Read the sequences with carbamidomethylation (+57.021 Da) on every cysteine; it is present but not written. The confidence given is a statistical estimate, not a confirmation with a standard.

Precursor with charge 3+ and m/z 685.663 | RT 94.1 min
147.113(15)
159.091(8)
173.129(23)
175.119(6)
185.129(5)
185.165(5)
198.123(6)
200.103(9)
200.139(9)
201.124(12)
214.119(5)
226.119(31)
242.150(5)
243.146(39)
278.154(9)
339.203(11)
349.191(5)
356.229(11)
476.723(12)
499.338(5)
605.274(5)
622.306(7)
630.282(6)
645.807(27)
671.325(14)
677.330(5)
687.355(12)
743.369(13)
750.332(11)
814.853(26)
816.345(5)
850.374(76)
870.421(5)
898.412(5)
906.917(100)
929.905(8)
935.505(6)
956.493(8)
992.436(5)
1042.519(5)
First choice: (carb)-AKLAEQAERYDDMAAAMK
Match probability: 0.90
PTMs: carbamylation on the N-terminus
Elemental formula: C85H139N25O30S2
Calculated monoisotopic mass: 2053.9561 Da
Cleavages seen: 8 of 17
Source protein: 14-3-3 protein beta/alpha (YWHAB, P31946)
Location: 12-29
Measured neutral mass: 2053.967 Da
Residues the ladder does not order: A1-K2, Q6-D12, M13-A15
Peak annotations: y1 at 147.113, y2 at 278.154, y3 at 349.191, y6 at 622.306, y13²⁺ at 750.332, y14²⁺ at 814.853, y15²⁺ at 850.374, y16²⁺ at 906.917, b2 at 243.146, b3 at 356.229, y6-NH3 at 605.274, y16-NH3²⁺ at 898.412, b2-NH3 at 226.119, b3-NH3 at 339.203, internal-LA at 185.129, internal-QA at 200.103, internal-AAA at 214.119

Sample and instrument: organism=Homo sapiens. The sample: material: glioblastoma cell line cells. Fragmentation type: HCD.